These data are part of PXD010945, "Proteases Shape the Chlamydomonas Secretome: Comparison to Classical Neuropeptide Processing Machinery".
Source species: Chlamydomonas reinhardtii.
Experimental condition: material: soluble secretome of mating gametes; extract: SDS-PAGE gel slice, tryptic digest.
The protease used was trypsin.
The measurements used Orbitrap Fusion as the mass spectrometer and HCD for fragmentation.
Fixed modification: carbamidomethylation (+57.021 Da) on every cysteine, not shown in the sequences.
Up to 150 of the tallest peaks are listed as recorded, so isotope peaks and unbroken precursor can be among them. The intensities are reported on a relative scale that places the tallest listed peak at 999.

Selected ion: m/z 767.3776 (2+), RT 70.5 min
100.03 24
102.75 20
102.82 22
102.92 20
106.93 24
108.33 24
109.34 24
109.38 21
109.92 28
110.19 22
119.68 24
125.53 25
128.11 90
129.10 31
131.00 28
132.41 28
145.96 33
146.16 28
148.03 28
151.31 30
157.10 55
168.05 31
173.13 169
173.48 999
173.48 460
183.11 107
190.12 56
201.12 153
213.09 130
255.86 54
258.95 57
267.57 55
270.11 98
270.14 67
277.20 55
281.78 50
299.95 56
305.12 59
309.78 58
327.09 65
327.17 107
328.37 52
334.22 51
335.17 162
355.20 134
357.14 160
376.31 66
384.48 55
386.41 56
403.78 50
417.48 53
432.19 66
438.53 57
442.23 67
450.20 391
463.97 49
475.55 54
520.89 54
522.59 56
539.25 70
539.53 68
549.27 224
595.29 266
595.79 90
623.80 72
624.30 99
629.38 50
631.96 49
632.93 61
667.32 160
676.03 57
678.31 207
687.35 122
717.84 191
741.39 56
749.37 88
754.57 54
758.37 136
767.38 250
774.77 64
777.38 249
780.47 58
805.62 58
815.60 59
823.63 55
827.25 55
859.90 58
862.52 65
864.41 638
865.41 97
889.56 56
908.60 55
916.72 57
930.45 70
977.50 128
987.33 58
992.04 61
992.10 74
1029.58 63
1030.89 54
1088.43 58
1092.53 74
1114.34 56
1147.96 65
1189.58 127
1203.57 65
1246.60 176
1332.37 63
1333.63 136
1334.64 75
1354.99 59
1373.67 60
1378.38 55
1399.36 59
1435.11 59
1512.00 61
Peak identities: y3 = 335.17; y4 = 450.20; y5 = 549.27; y6 = 678.31; y7 = 777.38; y8 = 864.41; y9 = 977.50; y10 = 1092.53; y11 = 1189.58; y11++ = 595.29; y12 = 1246.60; y12++ = 623.80; y13 = 1333.63; y13++ = 667.32; y14++ = 717.84; b2 = 201.12; b5 = 442.23; y1-H2O = 129.10; y4-H2O = 432.19; b2-H2O = 183.11; b3-H2O = 270.14; b4-H2O = 327.17; b6-H2O = 539.25; a2 = 173.13; prec-H2O++ = 758.37; prec++ = 767.38; PD internal = 213.09; GPD internal = 270.11; SGPD internal = 357.14; y11++ 13C = 595.79; y12++ 13C = 624.30; y8 13C = 865.41; y13 13C = 1334.64
Proposed peptide: VTSGPDLSVEVN[+0.9840]GMK
Certainty: near certain
Elemental formula: C64H108N16O25S
Calculated monoisotopic mass: 1532.7392 Da
Explained intensity: 47%
Bonds covered: 12 of 14
From protein: dihydropyrimidine dehydrogenase (NADP(+)) (CHLRE_13g578750v5, A0A2K3D064)
Location: 55-69
Species: Chlamydomonas reinhardtii